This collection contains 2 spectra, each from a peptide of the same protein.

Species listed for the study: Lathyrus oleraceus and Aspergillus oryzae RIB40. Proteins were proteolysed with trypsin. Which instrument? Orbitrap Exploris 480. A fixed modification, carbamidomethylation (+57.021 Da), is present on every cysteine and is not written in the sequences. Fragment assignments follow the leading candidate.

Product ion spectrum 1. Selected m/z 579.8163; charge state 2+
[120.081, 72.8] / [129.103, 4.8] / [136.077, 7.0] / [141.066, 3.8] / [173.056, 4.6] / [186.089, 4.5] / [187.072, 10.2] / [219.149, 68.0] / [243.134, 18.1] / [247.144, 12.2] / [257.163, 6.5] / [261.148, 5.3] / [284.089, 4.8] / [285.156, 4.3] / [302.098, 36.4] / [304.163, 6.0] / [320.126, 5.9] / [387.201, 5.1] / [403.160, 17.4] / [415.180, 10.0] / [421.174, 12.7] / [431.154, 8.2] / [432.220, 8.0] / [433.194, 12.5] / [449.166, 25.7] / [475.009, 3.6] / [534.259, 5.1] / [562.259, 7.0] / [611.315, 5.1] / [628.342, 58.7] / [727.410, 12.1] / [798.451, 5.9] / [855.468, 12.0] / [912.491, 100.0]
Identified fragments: 727.410 -> y6 | 798.451 -> y7 | 855.468 -> y8 | 912.491 -> y9 | 247.144 -> b2 | 304.163 -> b3 | 432.220 -> b5 | 628.342 -> b7 | 611.315 -> y5-NH3 | 219.149 -> a2 | 186.089 -> GGA internal | 285.156 -> VGGA internal | 120.081 -> Imm-F
First choice: FVGGAVPENLR
Probability correct: 99%

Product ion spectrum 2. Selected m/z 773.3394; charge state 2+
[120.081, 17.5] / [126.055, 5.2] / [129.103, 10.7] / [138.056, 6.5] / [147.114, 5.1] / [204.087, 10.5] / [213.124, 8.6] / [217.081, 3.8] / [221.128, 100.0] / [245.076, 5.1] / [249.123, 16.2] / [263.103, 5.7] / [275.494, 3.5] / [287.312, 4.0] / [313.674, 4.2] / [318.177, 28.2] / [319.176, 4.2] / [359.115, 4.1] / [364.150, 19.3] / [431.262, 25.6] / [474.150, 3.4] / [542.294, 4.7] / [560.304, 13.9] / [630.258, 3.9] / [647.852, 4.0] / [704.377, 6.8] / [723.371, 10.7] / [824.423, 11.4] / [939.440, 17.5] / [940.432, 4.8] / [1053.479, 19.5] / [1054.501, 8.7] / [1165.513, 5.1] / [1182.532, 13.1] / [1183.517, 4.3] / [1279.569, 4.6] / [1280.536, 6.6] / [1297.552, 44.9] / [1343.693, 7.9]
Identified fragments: 147.114 -> y1 | 318.177 -> y3 | 431.262 -> y4 | 560.304 -> y5 | 723.371 -> y6 | 824.423 -> y7 | 939.440 -> y8 | 1053.479 -> y9 | 1182.532 -> y10 | 1297.552 -> y11 | 249.123 -> b2 | 364.150 -> b3 | 129.103 -> y1-H2O | 542.294 -> y5-H2O | 1165.513 -> y10-NH3 | 1280.536 -> y11-NH3 | 221.128 -> a2 | 217.081 -> DT internal | 245.076 -> DE internal | 263.103 -> FD internal | 474.150 -> DEND internal | 120.081 -> Imm-F
First choice: TFDENDTYEIGNK
Probability correct: 99%

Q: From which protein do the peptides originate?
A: Acid phosphatase (AO090011000300, Q2U0U6, Aspergillus oryzae).

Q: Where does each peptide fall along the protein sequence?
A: TFDENDTYEIGNK (249-261), FVGGAVPENLR (266-276).

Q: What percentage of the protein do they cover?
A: 24/418 residues (6%).